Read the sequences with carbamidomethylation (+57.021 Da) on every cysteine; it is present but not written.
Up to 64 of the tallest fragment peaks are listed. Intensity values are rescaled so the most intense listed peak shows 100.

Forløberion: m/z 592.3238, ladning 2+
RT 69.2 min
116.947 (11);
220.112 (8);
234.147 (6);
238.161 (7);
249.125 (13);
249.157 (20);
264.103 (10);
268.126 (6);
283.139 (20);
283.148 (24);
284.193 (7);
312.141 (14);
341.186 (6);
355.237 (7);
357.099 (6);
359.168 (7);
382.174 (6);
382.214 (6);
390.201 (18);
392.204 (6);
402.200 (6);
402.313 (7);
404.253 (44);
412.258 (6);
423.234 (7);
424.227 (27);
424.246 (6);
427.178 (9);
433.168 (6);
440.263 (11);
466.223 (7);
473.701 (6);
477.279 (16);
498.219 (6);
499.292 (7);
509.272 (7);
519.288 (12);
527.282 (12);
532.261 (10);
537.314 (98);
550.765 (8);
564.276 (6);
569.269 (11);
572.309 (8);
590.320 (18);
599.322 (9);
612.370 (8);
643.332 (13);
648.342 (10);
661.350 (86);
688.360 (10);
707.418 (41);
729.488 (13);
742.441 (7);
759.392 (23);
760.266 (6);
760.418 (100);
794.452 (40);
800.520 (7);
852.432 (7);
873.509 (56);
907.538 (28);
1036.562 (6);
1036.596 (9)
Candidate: FYIVAADGLSK
Assignment confidence: 0.99
Mods: none; Elemental formula: C56H86N12O16; Mass error: +3.9 ppm; Cleavages seen: 8 of 10; Source protein: E3 ubiquitin-protein ligase pub3 (pub3, O14326); Protein positions: 10-20; Species: Schizosaccharomyces pombe; Precursor neutral mass: 1182.633 Da
What each peak is: y2+ +SK 234.15; y4+ +GL 404.25; y5+ +D 519.29; y6+ +A 590.32; y7+ +A 661.35; y8+ +V 760.42; y9+ +I 873.51; y10+ +Y 1036.56; b3+ +FYI 424.23; y6-H2O+ 572.31; y7-H2O+ 643.33; a2+ 283.15; int IVAA 355.24

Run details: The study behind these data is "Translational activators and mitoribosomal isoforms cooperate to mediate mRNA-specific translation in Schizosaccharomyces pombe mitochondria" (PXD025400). The biological source of the sample is Schizosaccharomyces pombe 927. The study identifies translational activators (Cbp7, Cbp8) and partners controlling Cytb and Cox1 synthesis in fission yeast mitochondria. cMyc-tagged Cbp7, Mrh5 and Ppr4 were immunoprecipitated from mitochondrial extracts, with an untagged wild type as control, and co-purifying proteins were identified by LC-MS/MS. Sample details: material: mitochondria; extract: anti-cMyc immunoprecipitate. Proteolytic enzyme: trypsin. Data acquired on timsTOF Pro.